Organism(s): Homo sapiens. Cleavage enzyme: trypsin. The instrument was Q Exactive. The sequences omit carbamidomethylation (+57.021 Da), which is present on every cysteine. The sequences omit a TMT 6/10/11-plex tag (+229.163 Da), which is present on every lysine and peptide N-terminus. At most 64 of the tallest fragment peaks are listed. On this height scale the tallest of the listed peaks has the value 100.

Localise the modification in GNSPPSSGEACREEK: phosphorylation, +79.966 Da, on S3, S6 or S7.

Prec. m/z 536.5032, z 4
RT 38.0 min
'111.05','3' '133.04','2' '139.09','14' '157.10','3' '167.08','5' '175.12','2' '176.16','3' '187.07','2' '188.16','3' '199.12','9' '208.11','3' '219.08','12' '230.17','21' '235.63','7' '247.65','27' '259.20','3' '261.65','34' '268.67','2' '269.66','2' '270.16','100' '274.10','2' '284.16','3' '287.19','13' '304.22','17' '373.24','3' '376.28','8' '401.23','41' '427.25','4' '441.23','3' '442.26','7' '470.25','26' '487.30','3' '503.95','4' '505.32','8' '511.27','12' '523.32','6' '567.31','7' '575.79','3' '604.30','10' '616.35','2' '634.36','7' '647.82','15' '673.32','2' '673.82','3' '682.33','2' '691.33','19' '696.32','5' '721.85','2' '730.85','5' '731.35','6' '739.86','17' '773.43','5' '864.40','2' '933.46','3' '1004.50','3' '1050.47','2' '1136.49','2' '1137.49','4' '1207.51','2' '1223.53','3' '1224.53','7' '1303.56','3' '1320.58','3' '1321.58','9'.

ion(s): y10++ at 691.33 and y11++ at 739.86 | fits: S3 | does not fit: S6. It is S3, and not S7, that fits y9++ at 647.82, y10++ at 691.33 and y11++ at 739.86. The modified residue is S3: GNS[+79.9663]PPSSGEACREEK.

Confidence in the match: very strong
Identified fragments:
- 376.28: y1
- 505.32: y2
- 634.36: y3
- 511.27: y6++
- 575.79: y7++
- 604.30: y8++
- 647.82: y9++
- 691.33: y10++
- 739.86: y11++
- 287.19: b1
- 401.23: b2
- 487.30: y2-H2O
- 616.35: y3-H2O
- 773.43: y4-NH3
- 933.46: y5-NH3
- 1004.50: y6-NH3
- 682.33: y10-H2O++
- 730.85: y11-H2O++
- 470.25: b3-H3PO4
- 567.31: b4-H3PO4
- 259.20: a1
- 373.24: a2
- 274.10: int. SGE
- 133.04: imm(C(cam))
- 230.17: tag ion
- 731.35: y11-H2O++ 13C